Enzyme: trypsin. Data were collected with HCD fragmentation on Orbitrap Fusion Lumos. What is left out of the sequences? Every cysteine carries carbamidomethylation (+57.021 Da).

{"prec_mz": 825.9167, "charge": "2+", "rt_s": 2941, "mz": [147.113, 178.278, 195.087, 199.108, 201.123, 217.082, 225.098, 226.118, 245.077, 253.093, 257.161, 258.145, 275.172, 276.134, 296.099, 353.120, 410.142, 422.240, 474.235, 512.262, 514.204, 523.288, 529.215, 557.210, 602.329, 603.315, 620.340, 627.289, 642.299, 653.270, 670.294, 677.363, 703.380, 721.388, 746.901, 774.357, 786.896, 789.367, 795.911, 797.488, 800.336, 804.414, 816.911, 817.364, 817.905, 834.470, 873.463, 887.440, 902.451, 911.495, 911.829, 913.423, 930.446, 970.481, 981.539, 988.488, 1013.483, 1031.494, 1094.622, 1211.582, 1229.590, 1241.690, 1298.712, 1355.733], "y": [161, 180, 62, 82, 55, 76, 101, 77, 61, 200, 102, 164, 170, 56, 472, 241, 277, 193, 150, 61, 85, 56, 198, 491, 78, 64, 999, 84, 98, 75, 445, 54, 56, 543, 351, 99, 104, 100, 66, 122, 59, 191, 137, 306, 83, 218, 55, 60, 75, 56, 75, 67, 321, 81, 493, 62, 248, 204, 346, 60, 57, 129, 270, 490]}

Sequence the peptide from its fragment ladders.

Since the precursor at m/z 825.9167 has charge 2+, its neutral mass is 1649.819 Da.

Here is the y series, read from the C-terminus and starting from water plus a proton (19.018):
y1 147.113: +128.095 = K
y2 275.172: +128.059 = Q
y3 422.240: +147.068 = F
y4 523.288: +101.048 = T
y5 620.340: +97.052 = P
y6 721.388: +101.048 = T
y7 834.470: +113.082 = L/I
y8 981.539: +147.069 = F
y9 1094.622: +113.083 = L/I
y10 1241.690: +147.068 = F
y11 1298.712: +57.022 = G
y12 1355.733: +57.021 = G
From the last y ion to the intact peptide (MH+): 295.09 = residues not identified by this step

b ladder from the N-terminus, baseline proton = 1.007:
b? 296.099: +295.092 = residues not identified by this step
b? 353.120: +57.021 = G
b? 410.142: +57.022 = G
b? 557.210: +147.068 = F
b? 670.294: +113.084 = L/I
b? 817.364: +147.070 = F
b? 930.446: +113.082 = L/I
b? 1031.494: +101.048 = T
b? 1229.590: +198.096 = a gap (could be P + T, in either order)
Final b -> MH+ less water: 403.23 = residues not identified by this step

That gives [295.092]GGFLFLTPTFQK; these steps do not settle the rest. Read L as L or I.

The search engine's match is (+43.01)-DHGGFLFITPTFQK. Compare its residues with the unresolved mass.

295.092: (+43.01)-DH, 295.092 by calculation
Total: 1649.820 Da calculated, 1649.819 Da from the precursor.

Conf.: 90%
Assignments: y5 (620.340) | y6 (721.388) | y8 (981.539) | b5 (557.210) | y12 (1355.733) | b2 (296.099) | b6 (670.294) | y13^2 (746.901) | y9 (1094.622) | b8 (930.446) | b7 (817.364) | b4 (410.142) | y11 (1298.712) | b9-18 (1013.483) | b3 (353.120) | y7 (834.470) | b9 (1031.494) | a5 (529.215) | y3 (422.240) | y2 (275.172) | y2-17 (258.145) | y1 (147.113) | internal PTFQ (474.235) | precursor-18^2 (816.911) | y10 (1241.690) | y2-18 (257.161) | a7 (789.367) | a6 (642.299) | internal TP (199.108) | y5-18 (602.329) | a8 (902.451) | y5-17 (603.315) | internal HG (195.087) | b11-18 (1211.582) | b11 (1229.590) | y4 (523.288) | internal FQ (276.134) | y6-18 (703.380)